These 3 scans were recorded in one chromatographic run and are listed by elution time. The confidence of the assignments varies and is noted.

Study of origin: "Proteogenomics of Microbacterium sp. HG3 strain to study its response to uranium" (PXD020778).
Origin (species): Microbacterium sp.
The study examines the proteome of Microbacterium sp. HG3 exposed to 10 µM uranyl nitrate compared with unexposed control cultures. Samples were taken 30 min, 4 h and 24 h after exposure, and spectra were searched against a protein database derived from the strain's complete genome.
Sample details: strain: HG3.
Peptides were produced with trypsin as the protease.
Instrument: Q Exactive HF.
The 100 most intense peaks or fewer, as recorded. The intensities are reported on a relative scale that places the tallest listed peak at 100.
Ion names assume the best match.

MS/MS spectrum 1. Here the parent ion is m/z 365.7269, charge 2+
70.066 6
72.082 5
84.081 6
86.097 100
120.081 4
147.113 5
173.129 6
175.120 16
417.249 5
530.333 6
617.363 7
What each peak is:
y1	147.11
y6	530.33
y7	617.36
a2	173.13
imm K-NH3	84.08
imm L/I	86.10
What it could be:
  LSAALAGK: favoured, 75%
Neutral mass: 729.439 Da

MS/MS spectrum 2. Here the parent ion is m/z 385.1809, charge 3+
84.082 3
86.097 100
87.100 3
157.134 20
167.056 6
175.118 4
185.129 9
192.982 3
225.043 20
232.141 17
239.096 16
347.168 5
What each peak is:
y1	175.12
y2	232.14
y3	347.17
imm L/I	86.10
imm L/I iso1	87.10
What it could be:
  FAEGASMLDGR: favoured, 70%
Neutral mass: 1152.521 Da

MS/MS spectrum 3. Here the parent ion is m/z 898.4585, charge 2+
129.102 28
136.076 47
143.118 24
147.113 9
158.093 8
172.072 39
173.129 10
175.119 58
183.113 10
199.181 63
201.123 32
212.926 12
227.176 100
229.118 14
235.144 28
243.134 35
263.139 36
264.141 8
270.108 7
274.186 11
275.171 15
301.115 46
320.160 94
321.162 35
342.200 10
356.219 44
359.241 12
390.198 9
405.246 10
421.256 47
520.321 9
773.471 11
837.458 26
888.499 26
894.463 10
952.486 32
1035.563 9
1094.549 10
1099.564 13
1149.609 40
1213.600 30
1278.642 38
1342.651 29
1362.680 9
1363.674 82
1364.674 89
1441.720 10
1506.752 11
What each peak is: nothing assigned
What it could be: no peptide assigned
Neutral mass: 1794.902 Da